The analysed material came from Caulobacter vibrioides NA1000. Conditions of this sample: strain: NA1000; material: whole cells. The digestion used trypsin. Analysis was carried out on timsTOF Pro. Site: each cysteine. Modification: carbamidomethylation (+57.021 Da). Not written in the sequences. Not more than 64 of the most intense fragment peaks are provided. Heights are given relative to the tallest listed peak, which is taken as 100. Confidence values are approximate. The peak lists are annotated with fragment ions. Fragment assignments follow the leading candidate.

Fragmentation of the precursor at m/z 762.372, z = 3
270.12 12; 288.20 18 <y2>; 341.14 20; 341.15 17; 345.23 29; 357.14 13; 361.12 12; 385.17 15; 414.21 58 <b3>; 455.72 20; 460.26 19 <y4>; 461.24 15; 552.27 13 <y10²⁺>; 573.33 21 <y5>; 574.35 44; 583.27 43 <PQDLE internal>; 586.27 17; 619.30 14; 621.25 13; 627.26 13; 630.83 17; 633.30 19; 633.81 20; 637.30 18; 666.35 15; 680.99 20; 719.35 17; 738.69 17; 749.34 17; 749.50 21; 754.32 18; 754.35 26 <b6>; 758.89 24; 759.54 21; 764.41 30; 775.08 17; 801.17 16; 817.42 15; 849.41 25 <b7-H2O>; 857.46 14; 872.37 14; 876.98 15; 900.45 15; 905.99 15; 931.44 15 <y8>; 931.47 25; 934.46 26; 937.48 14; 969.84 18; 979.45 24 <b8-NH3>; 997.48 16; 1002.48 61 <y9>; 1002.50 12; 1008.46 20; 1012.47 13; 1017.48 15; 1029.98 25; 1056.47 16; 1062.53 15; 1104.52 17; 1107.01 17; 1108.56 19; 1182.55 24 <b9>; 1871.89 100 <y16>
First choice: NIWPQDLEWTADNEIDGLR
Reliability: 90%
PTMs: none; Share of listed intensity explained: 33%; Backbone bonds with an ion: 8 of 18; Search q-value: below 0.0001; Taxon: Caulobacter vibrioides; Neutral mass: 2284.094 Da